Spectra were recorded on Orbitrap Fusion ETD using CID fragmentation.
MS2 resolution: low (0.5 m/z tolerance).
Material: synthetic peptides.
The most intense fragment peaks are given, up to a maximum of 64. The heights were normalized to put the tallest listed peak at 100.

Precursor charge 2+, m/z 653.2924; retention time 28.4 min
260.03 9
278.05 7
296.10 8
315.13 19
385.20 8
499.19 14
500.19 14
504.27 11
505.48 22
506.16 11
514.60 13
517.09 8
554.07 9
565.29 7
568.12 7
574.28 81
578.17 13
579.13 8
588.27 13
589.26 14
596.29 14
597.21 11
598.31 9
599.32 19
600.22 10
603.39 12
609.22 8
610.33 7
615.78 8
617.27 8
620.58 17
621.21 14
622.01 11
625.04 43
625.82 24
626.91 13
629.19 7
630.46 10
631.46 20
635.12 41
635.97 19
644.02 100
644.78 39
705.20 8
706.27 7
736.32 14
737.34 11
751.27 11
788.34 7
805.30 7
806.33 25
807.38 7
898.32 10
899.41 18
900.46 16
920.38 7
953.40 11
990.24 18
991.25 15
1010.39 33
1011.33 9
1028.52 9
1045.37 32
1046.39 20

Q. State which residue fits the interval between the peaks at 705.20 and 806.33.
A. The match is threonine (T): gap 101.13, residue mass 101.05.

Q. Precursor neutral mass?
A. The expression (m/z − 1.00728) × 2 evaluates to 1304.570 Da.

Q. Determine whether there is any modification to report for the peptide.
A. Yes, it has carbamidomethylation on C7 and carbamidomethylation on C9.

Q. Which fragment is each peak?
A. precursor-H2O^2 at 644.02; y9^2 at 574.28; y8 at 1010.39; y6 at 806.33; b5 at 500.19; y7 at 953.40; y8 M+1 at 1011.33; y5 at 705.20; b3 at 296.10; y6-H2O at 788.34; y9-H2O^2 at 565.29; y6 M+1 at 807.38; b3-H2O at 278.05

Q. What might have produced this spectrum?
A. {"SAHGFTC(cam)IC(cam)PR": 0.95}

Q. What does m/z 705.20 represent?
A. m/z 705.20 is labelled y5, which refers to the last 5 residues (CICPR), charge 1+.

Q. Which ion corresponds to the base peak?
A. That peak, m/z 644.02, is precursor-H2O^2: the whole peptide after loss of water.

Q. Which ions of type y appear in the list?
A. y5, y6, y7, y8 and y9.

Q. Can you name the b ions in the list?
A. b3 and b5.